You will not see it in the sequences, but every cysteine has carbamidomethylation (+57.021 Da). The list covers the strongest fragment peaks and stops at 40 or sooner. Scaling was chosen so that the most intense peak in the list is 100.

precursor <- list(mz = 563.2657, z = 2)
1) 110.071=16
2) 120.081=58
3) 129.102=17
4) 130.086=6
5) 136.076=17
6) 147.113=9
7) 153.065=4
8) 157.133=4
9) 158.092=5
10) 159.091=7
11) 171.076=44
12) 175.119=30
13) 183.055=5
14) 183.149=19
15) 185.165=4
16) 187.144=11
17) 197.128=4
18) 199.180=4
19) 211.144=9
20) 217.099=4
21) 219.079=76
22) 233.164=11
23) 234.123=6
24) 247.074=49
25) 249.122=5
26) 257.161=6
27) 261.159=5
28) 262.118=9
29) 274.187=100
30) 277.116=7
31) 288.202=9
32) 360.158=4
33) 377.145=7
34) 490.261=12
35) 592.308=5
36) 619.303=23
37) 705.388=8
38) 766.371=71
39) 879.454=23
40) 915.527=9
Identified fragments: 175.119 -> y1; 274.187 -> y2; 490.261 -> y4; 619.303 -> y5; 766.371 -> y6; 879.454 -> y7; 247.074 -> b2; 360.158 -> b3; 158.092 -> y1-NH3; 257.161 -> y2-NH3; 219.079 -> a2; 233.164 -> internal-IF-CO; 249.122 -> internal-FE-CO; 261.159 -> internal-IF; 277.116 -> internal-FE; 120.081 -> immonium F
Likeliest peptide: DMIFETDVR
Probability: 0.99
Other contenders: none in contention
PTMs: none
Molecular formula: C48H76N12O17S
Mass error: -0.3 ppm
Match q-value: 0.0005
Neutral mass: 1124.517 Da
Order taken from the database: D1-M2, T6-D7

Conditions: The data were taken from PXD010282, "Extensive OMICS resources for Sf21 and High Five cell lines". Species listed for the study: Spodoptera frugiperda and Trichoplusia ni. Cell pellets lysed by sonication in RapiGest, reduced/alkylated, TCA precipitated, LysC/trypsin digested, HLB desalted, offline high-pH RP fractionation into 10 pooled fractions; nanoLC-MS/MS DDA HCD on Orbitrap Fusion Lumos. Recorded for this sample: strain: Sf21; material: cells; extract: tryptic peptides, high pH reversed-phase prefractionated; method: MaxQuant Andromeda peak list, HCD FTMS. Proteins were subjected to digestion with trypsin. The peak lists were processed by MaxQuant, which moves fragments of known charge to their 1+ m/z.